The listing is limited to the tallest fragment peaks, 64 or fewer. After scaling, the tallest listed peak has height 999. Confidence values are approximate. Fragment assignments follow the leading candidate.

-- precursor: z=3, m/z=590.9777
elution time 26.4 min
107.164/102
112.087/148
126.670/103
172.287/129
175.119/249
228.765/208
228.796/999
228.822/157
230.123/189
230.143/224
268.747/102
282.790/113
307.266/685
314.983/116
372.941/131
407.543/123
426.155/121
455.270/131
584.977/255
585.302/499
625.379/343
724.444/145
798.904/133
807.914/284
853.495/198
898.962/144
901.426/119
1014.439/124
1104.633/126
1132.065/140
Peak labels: p-NH3³⁺ 585.30, b6 625.38, y14²⁺ 807.91, p-H2O³⁺ 584.98, y1 175.12, b8 853.50, imm R-NH3 112.09, b7 724.44, b14²⁺ 798.90, b4 455.27, y7-NH3 901.43
Sequence: RLQGIGVENTEENRR
Match confidence: highly likely
Formula: C71H123N27O26 | Calculated mass: 1769.9133 Da | Error: -1.1 ppm | Share of listed intensity explained: 38% | Observed mass: 1769.911 Da

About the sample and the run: Sample organism: Ixodes ricinus. Proteolytic enzyme: trypsin. Note that the data were acquired on Q Exactive HF with HCD fragmentation.